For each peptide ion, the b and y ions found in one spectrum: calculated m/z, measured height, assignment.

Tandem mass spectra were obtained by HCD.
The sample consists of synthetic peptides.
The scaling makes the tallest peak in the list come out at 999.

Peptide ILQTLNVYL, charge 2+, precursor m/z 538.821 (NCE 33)
132.102 999 y1
227.175 250 b2
295.165 999 y2
355.234 285 b3
456.282 178 b4
569.366 143 b5
683.409 464 b6
782.477 749 b7

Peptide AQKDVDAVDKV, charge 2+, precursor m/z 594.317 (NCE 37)
118.086 61 y1
200.103 772 b2
246.181 999 y2
328.198 76 b3
361.208 757 y3
443.225 439 b4
460.277 182 y4
494.769 121 y9(2+)
531.314 333 y5
542.293 227 b5
646.341 288 y6
657.320 197 b6
728.357 197 b7
745.409 227 y7
827.426 61 b8
860.436 469 y8
988.531 454 y9

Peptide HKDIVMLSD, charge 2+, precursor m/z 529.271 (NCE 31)
134.045 140 y1
221.077 999 y2
266.161 70 b2
297.174 20 b5(2+)
334.161 140 y3
362.694 120 b6(2+)
381.188 50 b3
419.236 160 b7(2+)
462.752 130 b8(2+)
465.201 40 y4
494.272 100 b4
564.270 10 y5
593.341 260 b5
724.381 549 b6
837.465 410 b7
920.476 20 y8
924.497 20 b8

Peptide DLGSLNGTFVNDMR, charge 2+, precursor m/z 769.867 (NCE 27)
175.119 60 y1
229.118 300 b2
286.140 200 b3
306.159 320 y2
373.172 300 b4
421.186 80 y3
486.256 90 b5
527.243 30 y9(2+)
535.229 330 y4
583.785 30 y10(2+)
600.299 60 b6
627.301 20 y11(2+)
634.298 270 y5
655.812 70 y12(2+)
657.320 30 b7
712.354 30 y13(2+)
758.368 40 b8
781.366 440 y6
882.414 220 y7
905.436 10 b9
939.435 719 y8
1004.505 20 b10
1053.478 999 y9
1166.562 290 y10
1253.594 80 y11
1310.616 180 y12

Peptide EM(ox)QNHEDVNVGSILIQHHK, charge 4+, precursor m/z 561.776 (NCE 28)
147.113 160 y1
277.085 40 b2
284.172 140 y2
331.690 40 y5(2+)
388.232 140 y6(2+)
421.231 120 y3
444.774 80 y7(2+)
450.661 20 b7(2+)
488.290 140 y8(2+)
516.801 999 y9(2+)
549.289 300 y4
557.217 40 b9(2+)
566.335 340 y10(2+)
575.973 40 y15(3+)
606.751 40 b10(2+)
613.987 140 y16(3+)
623.357 460 y11(2+)
656.673 140 y17(3+)
662.373 400 y5
672.891 80 y12(2+)
678.778 40 b12(2+)
705.685 40 y18(3+)
730.404 40 y13(2+)
775.457 280 y6
863.455 40 y15(2+)
888.541 40 y7
1032.595 140 y9